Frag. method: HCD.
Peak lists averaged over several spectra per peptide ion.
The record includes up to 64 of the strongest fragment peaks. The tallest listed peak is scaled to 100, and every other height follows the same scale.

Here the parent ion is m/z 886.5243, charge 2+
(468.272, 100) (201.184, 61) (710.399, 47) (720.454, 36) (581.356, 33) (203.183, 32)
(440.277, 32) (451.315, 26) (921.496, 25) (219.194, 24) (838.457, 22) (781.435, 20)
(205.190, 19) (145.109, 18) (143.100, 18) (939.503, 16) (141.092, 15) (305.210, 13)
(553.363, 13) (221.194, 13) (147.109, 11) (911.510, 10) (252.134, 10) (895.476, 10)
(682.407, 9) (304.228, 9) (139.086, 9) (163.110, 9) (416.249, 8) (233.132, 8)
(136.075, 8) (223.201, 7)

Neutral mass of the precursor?
Taking the proton mass 1.00728 off the m/z and then multiplying by 2 gives 1771.034 Da.

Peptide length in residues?
Residue count: 11.

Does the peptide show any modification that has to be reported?
Yes, it carries an iTRAQ 8-plex tag on the N-terminus and an iTRAQ 8-plex tag on K11.

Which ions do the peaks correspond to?
* 451.315 = y1+ +K[+304.2054]
* 720.454 = y4+ +PTA
* 468.272 = b1+ +[+304.2054]-Y
* 581.356 = b2+ +L
* 710.399 = b3+ +E
* 781.435 = b4+ +A
* 838.457 = b5+ +G
* 939.503 = b6+ +T
* 921.496 = b6-H2O+
* 440.277 = a1+
* 553.363 = a2+
* 682.407 = a3+
* 911.510 = a6+
* 136.075 = imm(Y)
* 305.210 = whole tag

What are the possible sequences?
* [+304.2054]-YLEAGTLPTAK[+304.2054], 0.99

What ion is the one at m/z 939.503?
The m/z 939.503 peak is b6+, meaning the first 6 residues (YLEAGT), charge 1+.

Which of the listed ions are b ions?
b1, b2, b3, b4, b5 and b6.